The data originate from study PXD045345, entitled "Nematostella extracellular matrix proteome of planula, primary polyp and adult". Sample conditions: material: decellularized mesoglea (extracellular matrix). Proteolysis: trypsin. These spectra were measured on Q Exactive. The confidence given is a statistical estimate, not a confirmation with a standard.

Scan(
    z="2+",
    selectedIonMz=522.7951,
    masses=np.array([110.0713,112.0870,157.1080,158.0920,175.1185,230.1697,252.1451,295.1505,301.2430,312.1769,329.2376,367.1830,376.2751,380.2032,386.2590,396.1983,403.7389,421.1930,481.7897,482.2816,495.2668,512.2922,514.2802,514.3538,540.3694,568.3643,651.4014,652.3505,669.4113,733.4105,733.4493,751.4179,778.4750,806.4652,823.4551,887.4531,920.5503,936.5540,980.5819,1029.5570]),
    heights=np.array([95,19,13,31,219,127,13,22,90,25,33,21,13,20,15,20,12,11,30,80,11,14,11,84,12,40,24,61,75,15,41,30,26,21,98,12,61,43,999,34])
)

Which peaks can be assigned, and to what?
mz,ion
175.1185,y1+
230.1697,intact tag
110.0713,H immonium
301.2430,a1+
669.4113,b5-CH4SO+
652.3505,y6-CH4SO+
568.3643,b4-CH4SO+
329.2376,b1+
158.0920,y1-NH3+
312.1769,y2+
295.1505,y2-NH3+
806.4652,b6-CH4SO+
396.1983,y3-NH3+
112.0870,R-NH3 immonium
733.4105,b5+
386.2590,b2+
512.2922,y4+
157.1080,y1-H2O+
514.2802,parent-NH3++
495.2668,y4-NH3+

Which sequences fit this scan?
  [+229.1629]-VGM[+15.9949]VTHR, 99%